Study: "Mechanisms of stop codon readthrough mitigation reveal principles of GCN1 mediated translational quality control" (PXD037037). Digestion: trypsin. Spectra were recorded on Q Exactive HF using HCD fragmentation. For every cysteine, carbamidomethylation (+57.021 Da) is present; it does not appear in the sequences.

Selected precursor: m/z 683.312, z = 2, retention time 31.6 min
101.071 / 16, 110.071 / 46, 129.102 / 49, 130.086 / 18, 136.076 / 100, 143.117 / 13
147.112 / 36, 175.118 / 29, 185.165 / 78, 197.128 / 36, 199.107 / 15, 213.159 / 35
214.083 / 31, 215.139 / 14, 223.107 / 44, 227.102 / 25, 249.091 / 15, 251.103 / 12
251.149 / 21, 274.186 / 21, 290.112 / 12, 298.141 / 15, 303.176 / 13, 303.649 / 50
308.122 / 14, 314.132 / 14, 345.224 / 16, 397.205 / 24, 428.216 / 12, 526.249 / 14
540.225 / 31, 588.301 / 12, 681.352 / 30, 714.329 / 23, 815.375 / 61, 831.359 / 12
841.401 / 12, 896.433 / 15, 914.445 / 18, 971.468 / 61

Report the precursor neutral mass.
1364.609 Da, found by subtracting 1.00728 from the m/z and multiplying the difference by 2.

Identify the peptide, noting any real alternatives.
GSSYGVTSTESYK
Match confidence: 0.99

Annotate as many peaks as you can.
129.102: y1-H2O
130.086: y1-NH3
136.076: immonium Y
147.112: y1
214.083: b3-H2O
290.112: internal-SYG-H2O
308.122: internal-SYG
397.205: y3
526.249: y4
714.329: y6
815.375: y7
896.433: y8-H2O
914.445: y8
971.468: y9

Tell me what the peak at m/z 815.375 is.
The ion observed at m/z 815.375 is y7. It represents the last 7 residues (TSTESYK), charge 1+.

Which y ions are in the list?
y1, y3, y4, y6, y7, y8 and y9.

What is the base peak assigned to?
mz=136.076; ion=immonium Y; description=the immonium ion of tyrosine

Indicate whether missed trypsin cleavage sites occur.
No.